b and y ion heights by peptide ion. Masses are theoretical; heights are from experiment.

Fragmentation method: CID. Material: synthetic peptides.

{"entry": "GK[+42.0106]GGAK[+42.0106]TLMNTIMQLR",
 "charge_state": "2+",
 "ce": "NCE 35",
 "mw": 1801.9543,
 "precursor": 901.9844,
 "moz": [1628.850, 1575.835, 1518.813, 1515.766, 1461.792, 1390.755, 1387.707, 1256.667, 1220.649, 1143.583, 1119.601, 1042.535, 1006.517, 928.492, 875.477, 873.474, 814.929, 797.452, 788.421, 761.434, 759.910, 758.387, 731.399, 695.881, 694.357, 684.367, 660.386, 628.837, 583.320, 572.295, 560.304, 547.302, 416.262, 413.214, 399.229, 342.177, 288.203, 285.156],
 "height": [16.0, 14.0, 9.0, 12.0, 6.0, 34.0, 13.0, 21.0, 100.0, 8.0, 56.0, 15.0, 86.0, 18.0, 87.0, 18.0, 4.0, 19.0, 29.0, 36.0, 3.0, 5.0, 5.0, 5.0, 2.0, 11.0, 23.0, 1.0, 27.0, 3.0, 3.0, 73.0, 26.0, 13.0, 5.0, 1.0, 15.0, 1.0],
 "label": ["b15", "y14", "y13", "b14", "y12", "y11", "b13", "b12", "y10", "b11", "y9", "b10", "y8", "b9", "y7", "y15²⁺", "b15²⁺", "b8", "y14²⁺", "y6", "y13²⁺", "b14²⁺", "y12²⁺", "y11²⁺", "b13²⁺", "b7", "y5", "b12²⁺", "b6", "b11²⁺", "y9²⁺", "y4", "y3", "b5", "b8²⁺", "b4", "y2", "b3"]}

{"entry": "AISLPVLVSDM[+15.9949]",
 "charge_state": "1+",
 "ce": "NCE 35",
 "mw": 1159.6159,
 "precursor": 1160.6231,
 "moz": [995.577, 976.502, 889.470, 880.550, 793.518, 776.386, 694.450, 581.366, 580.265, 467.181, 368.112],
 "height": [25.0, 24.0, 22.0, 6.0, 25.0, 100.0, 6.0, 6.0, 21.0, 5.0, 3.0],
 "label": ["b10", "y9", "y8", "b9", "b8", "y7", "b7", "b6", "y5", "y4", "y3"]}

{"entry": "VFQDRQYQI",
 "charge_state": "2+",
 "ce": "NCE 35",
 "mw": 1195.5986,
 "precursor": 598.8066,
 "moz": [1065.511, 950.469, 937.453, 822.410, 774.389, 707.383, 646.331, 551.282, 549.272, 533.259, 490.230, 475.738, 469.230, 423.224, 375.203, 260.160, 247.144],
 "height": [4.0, 9.0, 22.0, 6.0, 10.0, 2.0, 4.0, 2.0, 4.0, 100.0, 2.0, 11.0, 7.0, 3.0, 2.0, 5.0, 4.0],
 "label": ["b8", "y7", "b7", "y6", "b6", "y5", "b5", "y4", "y8²⁺", "b8²⁺", "b4", "y7²⁺", "b7²⁺", "y3", "b3", "y2", "b2"]}

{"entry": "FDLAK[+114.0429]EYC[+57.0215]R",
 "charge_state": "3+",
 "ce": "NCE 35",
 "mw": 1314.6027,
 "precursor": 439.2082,
 "moz": [818.404, 689.362, 627.255, 584.774, 571.253, 527.261, 498.213, 491.237, 470.719, 447.224, 409.706, 376.187, 345.184, 335.150, 314.131, 263.103, 249.610, 175.119],
 "height": [3.0, 3.0, 21.0, 18.0, 2.0, 100.0, 38.0, 5.0, 22.0, 8.0, 13.0, 13.0, 12.0, 19.0, 3.0, 22.0, 6.0, 7.0],
 "label": ["b6", "b5", "y4", "y8²⁺", "b8²⁺", "y7²⁺", "y3", "b7²⁺", "y6²⁺", "b4", "b6²⁺", "b3", "b5²⁺", "y2", "y4²⁺", "b2", "y3²⁺", "y1"]}

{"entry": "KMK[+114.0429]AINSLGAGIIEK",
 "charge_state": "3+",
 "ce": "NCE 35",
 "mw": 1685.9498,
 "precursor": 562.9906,
 "moz": [1427.822, 1001.563, 887.520, 800.488, 779.935, 770.929, 714.414, 706.408, 687.404, 686.402, 649.866, 630.382, 593.346, 573.318, 529.295, 502.324, 501.285, 500.784, 444.242, 400.726, 389.239, 344.205, 276.155, 260.143],
 "height": [4.0, 2.0, 8.0, 13.0, 6.0, 10.0, 6.0, 5.0, 100.0, 13.0, 5.0, 13.0, 4.0, 3.0, 13.0, 6.0, 36.0, 60.0, 11.0, 9.0, 6.0, 3.0, 6.0, 2.0],
 "label": ["y13", "y10", "y9", "y8", "y14²⁺", "b14²⁺", "y13²⁺", "b13²⁺", "y7", "b5", "b12²⁺", "y6", "y12²⁺", "b4", "b9²⁺", "y4", "y10²⁺", "b8²⁺", "b7²⁺", "b6²⁺", "y3", "y7²⁺", "y2", "b2"]}

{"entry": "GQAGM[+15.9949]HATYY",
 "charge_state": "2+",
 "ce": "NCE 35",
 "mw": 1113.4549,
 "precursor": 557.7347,
 "moz": [933.388, 929.382, 858.345, 801.324, 770.325, 669.277, 654.288, 598.240, 529.224, 517.229, 467.198, 465.195, 461.181, 446.192, 429.676, 385.666, 345.145, 299.624, 257.124, 186.087, 182.081],
 "height": [55.0, 46.0, 23.0, 3.0, 100.0, 14.0, 6.0, 4.0, 5.0, 9.0, 72.0, 14.0, 4.0, 7.0, 1.0, 2.0, 81.0, 3.0, 9.0, 14.0, 22.0],
 "label": ["b9", "y8", "y7", "y6", "b8", "b7", "y5", "b6", "y9²⁺", "y4", "b9²⁺", "y8²⁺", "b5", "y3", "y7²⁺", "b8²⁺", "y2", "b6²⁺", "b3", "b2", "y1"]}

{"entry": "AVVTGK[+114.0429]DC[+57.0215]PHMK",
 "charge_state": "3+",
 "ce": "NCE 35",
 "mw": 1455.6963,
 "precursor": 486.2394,
 "moz": [693.337, 672.296, 643.803, 594.268, 543.745, 371.229, 336.651, 270.181, 171.113],
 "height": [1.0, 1.0, 100.0, 25.0, 6.0, 1.0, 1.0, 2.0, 5.0],
 "label": ["y11²⁺", "y5", "y10²⁺", "y9²⁺", "y8²⁺", "b4", "y5²⁺", "b3", "b2"]}

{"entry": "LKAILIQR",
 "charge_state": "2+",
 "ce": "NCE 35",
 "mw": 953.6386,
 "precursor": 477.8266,
 "moz": [780.534, 713.467, 652.476, 642.430, 539.392, 529.346, 426.307, 421.285, 416.262, 313.223, 303.178, 242.186, 175.119],
 "height": [2.0, 100.0, 3.0, 27.0, 7.0, 29.0, 10.0, 21.0, 14.0, 8.0, 4.0, 24.0, 2.0],
 "label": ["b7", "y6", "b6", "y5", "b5", "y4", "b4", "y7²⁺", "y3", "b3", "y2", "b2", "y1"]}

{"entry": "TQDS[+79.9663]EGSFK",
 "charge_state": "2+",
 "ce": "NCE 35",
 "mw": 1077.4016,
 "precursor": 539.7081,
 "moz": [932.303, 849.303, 785.235, 734.276, 698.203, 641.181, 567.277, 512.139, 489.184, 438.235, 425.155, 381.213, 367.641, 345.140, 294.181, 284.142, 230.114, 219.621],
 "height": [6.0, 100.0, 2.0, 14.0, 6.0, 6.0, 10.0, 37.0, 17.0, 23.0, 8.0, 10.0, 3.0, 15.0, 10.0, 3.0, 47.0, 1.0],
 "label": ["b8", "y7", "b7", "y6", "b6", "b5", "y5", "b4", "y8²⁺", "y4", "y7²⁺", "y3", "y6²⁺", "b3", "y2", "y5²⁺", "b2", "y4²⁺"]}